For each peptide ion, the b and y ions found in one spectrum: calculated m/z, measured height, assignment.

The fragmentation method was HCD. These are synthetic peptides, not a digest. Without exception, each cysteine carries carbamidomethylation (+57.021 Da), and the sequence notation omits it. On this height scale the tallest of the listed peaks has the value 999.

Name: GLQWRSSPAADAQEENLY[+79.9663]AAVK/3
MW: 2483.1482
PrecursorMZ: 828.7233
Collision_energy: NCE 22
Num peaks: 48
147.11 300 y1
171.11 30 b2
246.18 170 y2
299.17 90 b3
317.22 130 y3
388.26 280 y4
429.71 30 y7^2+
456.74 30 b8^2+
492.26 100 b9^2+
494.23 50 y8^2+
527.78 260 b10^2+
558.75 190 y9^2+
585.29 589 b11^2+
620.81 789 b12^2+
622.78 450 y10^2+
631.29 749 y5
641.35 70 b5
658.30 300 y11^2+
684.84 849 b13^2+
715.81 170 y12^2+
728.38 80 b6
744.37 340 y6
749.36 999 b14^2+
751.33 120 y13^2+
813.88 729 b15^2+
815.42 629 b7
835.38 500 y15^2+
858.41 909 y7
870.90 240 b16^2+
878.89 60 y16^2+
922.41 50 y17^2+
927.44 490 b17^2+
983.51 260 b9
987.45 809 y8
1000.46 60 y18^2+
1048.96 120 b18^2+
1054.54 360 b10
1084.48 90 b19^2+
1093.50 120 y19^2+
1116.50 809 y9
1119.99 170 b20^2+
1157.53 30 y20^2+
1169.57 380 b11
1240.61 390 b12
1244.56 140 y10
1315.59 60 y11
1368.67 120 b13
1430.62 60 y12

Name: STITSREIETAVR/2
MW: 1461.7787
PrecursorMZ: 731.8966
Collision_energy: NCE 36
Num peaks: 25
175.12 999 y1
189.09 280 b2
274.19 60 y2
302.17 60 b3
345.22 70 y3
403.22 90 b4
446.27 549 y4
487.27 40 y8^2+
509.26 20 b9^2+
530.79 80 y9^2+
559.79 30 b10^2+
575.31 150 y5
581.31 60 y10^2+
637.86 50 y11^2+
646.35 90 b6
688.40 300 y6
775.39 120 b7
817.44 310 y7
888.48 90 b8
973.54 30 y8
1017.52 360 b9
1118.57 110 b10
1161.62 150 y10
1189.61 310 b11
1288.67 200 b12

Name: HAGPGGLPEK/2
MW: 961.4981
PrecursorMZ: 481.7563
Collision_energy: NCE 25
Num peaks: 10
147.11 166 y1
209.10 999 b2
266.12 125 b3
373.21 583 y3
477.22 42 b6
590.30 500 b7
697.39 166 y7
754.41 916 y8
816.40 166 b9
825.45 416 y9

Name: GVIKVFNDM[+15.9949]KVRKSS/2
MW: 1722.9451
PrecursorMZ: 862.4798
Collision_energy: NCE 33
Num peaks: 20
157.10 222 b2
270.18 365 b3
321.18 63 y3
398.28 238 b4
477.28 333 y4
497.34 999 b5
576.35 143 y5
644.41 143 b6
663.85 95 y11^2+
704.44 143 y6
727.89 460 y12^2+
766.44 127 b13^2+
784.43 285 y13^2+
851.48 349 y7
873.48 95 b8
966.50 159 y8
1080.55 285 y9
1227.61 729 y10
1326.68 460 y11
1454.78 143 y12

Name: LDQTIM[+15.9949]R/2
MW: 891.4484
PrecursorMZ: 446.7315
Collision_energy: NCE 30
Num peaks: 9
175.12 350 y1
229.12 480 b2
322.15 230 y2
357.18 70 b3
435.24 390 y3
458.22 70 b4
536.29 739 y4
664.34 719 y5
779.37 999 y6

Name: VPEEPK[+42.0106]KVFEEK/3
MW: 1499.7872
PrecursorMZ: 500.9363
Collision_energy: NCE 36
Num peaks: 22
147.11 300 y1
197.13 60 b2
276.16 460 y2
326.17 30 b3
390.22 20 y6^2+
405.20 130 y3
425.74 100 b7^2+
455.21 40 b4
475.27 60 y7^2+
523.80 999 y8^2+
552.27 529 y4
588.32 70 y9^2+
651.33 470 y5
652.84 120 y10^2+
701.37 280 y11^2+
722.37 20 b6
779.43 300 y6
850.47 50 b7
949.54 110 y7
1046.59 549 y8
1175.63 70 y9
1304.67 40 y10

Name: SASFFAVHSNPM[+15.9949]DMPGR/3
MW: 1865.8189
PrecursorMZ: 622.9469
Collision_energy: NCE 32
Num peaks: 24
159.08 999 b2
175.12 80 y1
232.14 50 y2
246.11 360 b3
288.13 70 y5^2+
329.19 539 y3
393.18 30 b4
410.18 749 y7^2+
460.23 869 y4
575.26 340 y5
579.24 719 y10^2+
628.78 220 y11^2+
664.30 390 y12^2+
722.30 100 y6
737.83 829 y13^2+
811.37 170 y14^2+
819.35 539 y7
854.88 490 y15^2+
890.40 140 y16^2+
933.39 250 y8
1020.42 519 y9
1048.48 70 b10
1157.48 370 y10
1256.55 70 y11

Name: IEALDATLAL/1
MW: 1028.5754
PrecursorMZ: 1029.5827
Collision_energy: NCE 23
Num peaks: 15
243.13 10 b2
314.17 60 b3
316.22 10 y3
417.27 20 y4
427.26 60 b4
488.31 30 y5
542.28 130 b5
603.33 40 y6
613.32 230 b6
714.37 759 b7
716.42 40 y7
787.46 50 y8
827.45 879 b8
898.49 999 b9
916.50 10 y9

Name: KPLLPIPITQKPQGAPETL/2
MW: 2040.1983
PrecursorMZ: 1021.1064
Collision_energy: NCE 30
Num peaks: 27
226.15 150 b2
233.15 60 y2
339.24 300 b3
452.32 999 b4
459.24 380 y4
530.28 30 y5
549.38 80 b5
587.30 20 y6
662.46 440 b6
690.38 60 y13^2+
727.96 10 b13^2+
791.99 140 b15^2+
812.41 330 y8
840.51 10 b16^2+
851.99 20 y16^2+
872.60 70 b8
905.04 60 b17^2+
940.51 70 y9
955.56 70 b18^2+
957.06 20 y18^2+
973.64 30 b9
1068.57 20 y10
1101.70 60 b10
1169.62 50 y11
1229.80 90 b11
1379.75 160 y13
1589.89 30 y15

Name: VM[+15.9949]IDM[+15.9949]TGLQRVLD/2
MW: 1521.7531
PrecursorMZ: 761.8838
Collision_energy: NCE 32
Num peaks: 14
134.04 40 y1
247.11 999 b2
360.20 110 b3
475.22 80 b4
502.30 150 y4
589.29 150 b10^2+
630.36 130 y5
638.83 60 y11^2+
743.44 90 y6
800.46 370 y7
901.51 280 y8
1048.55 170 y9
1163.57 350 y10
1276.66 370 y11

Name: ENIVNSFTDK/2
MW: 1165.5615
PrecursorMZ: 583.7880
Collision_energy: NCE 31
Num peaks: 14
147.11 60 y1
244.09 649 b2
262.14 120 y2
357.18 170 b3
363.19 240 y3
405.70 10 y7^2+
456.25 10 b4
462.25 10 y8^2+
510.26 130 y4
597.29 300 y5
711.33 999 y6
810.40 839 y7
923.48 230 y8
1037.53 20 y9

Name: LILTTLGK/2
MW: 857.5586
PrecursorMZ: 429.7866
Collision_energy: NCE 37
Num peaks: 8
147.11 310 y1
204.13 999 y2
227.18 470 b2
317.22 679 y3
418.27 529 y4
519.31 500 y5
632.40 869 y6
745.48 110 y7

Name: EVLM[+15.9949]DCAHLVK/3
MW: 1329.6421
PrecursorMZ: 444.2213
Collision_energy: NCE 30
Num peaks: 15
147.11 841 y1
229.12 158 b2
246.18 403 y2
248.67 53 y4^2+
284.18 35 y5^2+
359.27 333 y3
364.20 333 y6^2+
421.71 596 y7^2+
495.23 999 y8^2+
496.32 280 y4
551.77 421 y9^2+
567.36 403 y5
727.39 333 y6
842.42 841 y7
989.45 140 y8